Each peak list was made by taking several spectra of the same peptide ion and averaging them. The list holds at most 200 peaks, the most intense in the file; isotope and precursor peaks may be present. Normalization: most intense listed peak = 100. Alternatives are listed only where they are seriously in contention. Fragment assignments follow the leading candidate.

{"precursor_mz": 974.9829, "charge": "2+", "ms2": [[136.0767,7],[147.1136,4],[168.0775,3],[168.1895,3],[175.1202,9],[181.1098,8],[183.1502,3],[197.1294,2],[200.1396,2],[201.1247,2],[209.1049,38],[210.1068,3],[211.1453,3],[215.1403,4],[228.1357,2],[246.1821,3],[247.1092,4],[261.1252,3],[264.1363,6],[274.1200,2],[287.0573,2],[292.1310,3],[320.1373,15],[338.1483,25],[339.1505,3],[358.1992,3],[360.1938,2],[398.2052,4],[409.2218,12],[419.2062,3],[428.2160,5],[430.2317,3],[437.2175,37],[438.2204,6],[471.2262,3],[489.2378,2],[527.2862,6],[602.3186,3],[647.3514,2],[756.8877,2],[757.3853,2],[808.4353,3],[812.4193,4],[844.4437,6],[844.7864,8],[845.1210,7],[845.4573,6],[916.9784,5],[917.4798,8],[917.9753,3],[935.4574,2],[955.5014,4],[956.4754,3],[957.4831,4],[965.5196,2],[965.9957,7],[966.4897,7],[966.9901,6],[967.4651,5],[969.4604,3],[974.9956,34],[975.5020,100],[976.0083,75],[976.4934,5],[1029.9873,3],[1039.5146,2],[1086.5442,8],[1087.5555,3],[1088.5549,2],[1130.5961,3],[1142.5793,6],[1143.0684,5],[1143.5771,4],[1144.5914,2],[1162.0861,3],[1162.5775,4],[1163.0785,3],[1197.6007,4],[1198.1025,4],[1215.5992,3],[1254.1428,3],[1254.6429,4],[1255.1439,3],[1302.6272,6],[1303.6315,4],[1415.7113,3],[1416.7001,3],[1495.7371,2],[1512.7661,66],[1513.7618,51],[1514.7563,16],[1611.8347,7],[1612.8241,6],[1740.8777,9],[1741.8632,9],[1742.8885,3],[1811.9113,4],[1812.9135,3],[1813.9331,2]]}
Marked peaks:
- 175.1202: y1 +R
- 808.4353: y7
- 955.5014: y8 +F
- 1086.5442: y9 +M
- 1215.5992: y10 +E
- 1302.6272: y11 +S
- 1415.7113: y12 +L
- 1512.7661: y13 +P
- 756.8877: y13^2
- 1611.8347: y14 +V
- 1740.8777: y15 +E
- 1811.9113: y16 +A
- 209.1049: b2 +HA
- 338.1483: b3 +E
- 437.2175: b4 +V
- 647.3514: b6 +PL
- 1495.7371: y13-17
- 320.1373: b3-18
- 419.2062: b4-18
- 181.1098: a2
- 409.2218: a4
- 965.9957: parent-18^2
- 974.9956: parent^2
- 183.1502: internal PL-28
- 197.1294: internal VP
- 201.1247: internal LS
- 211.1453: internal PL
- 292.1310: internal GYA
- 136.0767: imm. Y
- 210.1068: b2 M+1
- 339.1505: b3 M+1
- 438.2204: b4 M+1
- 757.3853: y13^2 M+1
- 966.4897: parent-18^2 M+1
- 966.9901: parent-18^2 M+2
- 1087.5555: y9 M+1
- 1088.5549: y9 M+2
- 1303.6315: y11 M+1
- 1416.7001: y12 M+1
- 1513.7618: y13 M+1
- 1514.7563: y13 M+2
- 1612.8241: y14 M+1
- 1741.8632: y15 M+1
- 1742.8885: y15 M+2
- 1812.9135: y16 M+1
- 1813.9331: y16 M+2
Ranking:
- HAEVPLSEMFGYATQLR (99%)
PTMs: none
Calculated monoisotopic mass: 1947.9513 Da
Bonds covered: 11 of 16
Species: Escherichia coli
Order taken from the database: G11-L16

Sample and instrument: The sample originates from Escherichia coli. Fragmentation = HCD.